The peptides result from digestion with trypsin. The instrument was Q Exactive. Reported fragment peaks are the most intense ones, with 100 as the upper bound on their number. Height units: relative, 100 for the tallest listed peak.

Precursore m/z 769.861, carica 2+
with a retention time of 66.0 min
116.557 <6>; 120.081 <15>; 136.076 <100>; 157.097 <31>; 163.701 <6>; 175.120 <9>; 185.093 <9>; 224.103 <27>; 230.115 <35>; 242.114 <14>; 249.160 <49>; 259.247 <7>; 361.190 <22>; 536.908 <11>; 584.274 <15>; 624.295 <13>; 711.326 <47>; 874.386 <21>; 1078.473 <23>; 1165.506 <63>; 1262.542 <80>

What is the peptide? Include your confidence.
* YLPSGFYSMFNGR, 99%

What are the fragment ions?
mz,ion
175.12,y1
624.30,y5
711.33,y6
874.39,y7
1078.47,y9
1165.51,y10
1262.54,y11
249.16,a2
157.10,internal-PS-28
185.09,internal-PS
224.10,internal-PSG-18
242.11,internal-PSG
120.08,Imm-F
136.08,Imm-Y

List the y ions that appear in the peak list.
y1, y5, y6, y7, y9, y10 and y11.

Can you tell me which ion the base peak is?
The signal at m/z 136.076 is annotated Imm-Y: the immonium ion of tyrosine.